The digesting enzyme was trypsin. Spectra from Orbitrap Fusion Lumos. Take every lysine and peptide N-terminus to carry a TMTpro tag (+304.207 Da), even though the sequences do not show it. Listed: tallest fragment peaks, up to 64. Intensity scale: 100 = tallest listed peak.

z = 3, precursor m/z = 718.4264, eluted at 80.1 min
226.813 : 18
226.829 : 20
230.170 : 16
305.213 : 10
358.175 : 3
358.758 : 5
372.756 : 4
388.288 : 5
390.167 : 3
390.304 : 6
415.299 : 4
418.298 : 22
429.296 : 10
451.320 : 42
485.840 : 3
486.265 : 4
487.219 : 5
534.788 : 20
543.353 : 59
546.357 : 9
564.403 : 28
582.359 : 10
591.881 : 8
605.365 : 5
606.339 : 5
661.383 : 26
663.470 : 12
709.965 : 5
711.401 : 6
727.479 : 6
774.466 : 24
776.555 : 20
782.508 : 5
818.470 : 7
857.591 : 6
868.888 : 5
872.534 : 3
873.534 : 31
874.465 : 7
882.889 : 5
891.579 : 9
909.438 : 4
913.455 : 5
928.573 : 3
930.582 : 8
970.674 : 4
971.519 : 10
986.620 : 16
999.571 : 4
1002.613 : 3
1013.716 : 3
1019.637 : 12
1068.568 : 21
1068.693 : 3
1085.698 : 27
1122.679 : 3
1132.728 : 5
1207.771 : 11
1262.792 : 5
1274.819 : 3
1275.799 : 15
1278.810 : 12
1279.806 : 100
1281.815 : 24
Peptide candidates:
- RGLILIDPPYEMK	99%
Calculated mass: 2152.2575 Da
Precursor error: -0.1 ppm
Intensity explained: 47%
Bond coverage: 10 of 12
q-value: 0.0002
Measured neutral mass: 2152.257 Da
Explained peaks: 305.213 -> intact tag, 358.175 -> int(PPY), 372.756 -> b4++, 390.167 -> int(PYE), 429.296 -> b5++, 451.320 -> y1+, 485.840 -> b6++, 486.265 -> y5++, 487.219 -> int(PPYE), 534.788 -> y6++, 543.353 -> b7++, 582.359 -> y2+, 591.881 -> b8++, 711.401 -> y3+, 727.479 -> b4-NH3+, 818.470 -> y11++, 857.591 -> b5+, 874.465 -> y4+, 970.674 -> b6+, 971.519 -> y5+, 1068.568 -> y6+, 1085.698 -> b7+, 1279.806 -> b9+